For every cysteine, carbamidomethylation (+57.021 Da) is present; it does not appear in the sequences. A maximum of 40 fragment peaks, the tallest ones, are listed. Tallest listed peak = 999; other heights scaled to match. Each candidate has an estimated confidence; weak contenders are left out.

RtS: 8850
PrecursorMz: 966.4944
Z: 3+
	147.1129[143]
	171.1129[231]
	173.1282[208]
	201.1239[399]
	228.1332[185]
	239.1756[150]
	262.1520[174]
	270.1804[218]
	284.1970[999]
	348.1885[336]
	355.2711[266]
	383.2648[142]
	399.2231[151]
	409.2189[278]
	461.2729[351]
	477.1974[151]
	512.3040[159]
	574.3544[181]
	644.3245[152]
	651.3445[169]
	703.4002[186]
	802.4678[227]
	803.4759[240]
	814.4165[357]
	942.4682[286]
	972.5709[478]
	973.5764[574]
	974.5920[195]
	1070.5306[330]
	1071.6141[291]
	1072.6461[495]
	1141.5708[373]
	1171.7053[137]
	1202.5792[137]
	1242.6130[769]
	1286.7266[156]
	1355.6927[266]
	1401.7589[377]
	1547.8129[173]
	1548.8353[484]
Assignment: SLLSDQLGCEVLNLLTAQQYEIFSR 99%
Modifications: only the fixed ones | Formula: C127H205N33O42S | Theoretical neutral mass: 2896.4641 Da | Error: -0.9 ppm | Intensity explained: 34% | Bonds covered: 12 of 24 | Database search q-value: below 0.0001 | Residues whose order the peaks leave open: S1-L2, L3-Q6, L7-G8, C9-V11, L12-L14, Q19-Y20, E21-I22, S24-R25
Explained peaks:
a2	173.1282
b2	201.1239
y2	262.1520
y3	409.2189
b6	644.3245
y5	651.3445
b8	814.4165
y7	942.4682
y8	1070.5306
y9	1141.5708
b11	1202.5792
y10	1242.6130
y11	1355.6927

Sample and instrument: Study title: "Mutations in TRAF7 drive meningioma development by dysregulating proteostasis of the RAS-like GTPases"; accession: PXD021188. Sample source (organism): Homo sapiens. The sample: material: primary meningeal cells; extract: tryptic digest, total proteome. The proteins underwent trypsin digestion. The experiment used Q Exactive HF as its mass spectrometer.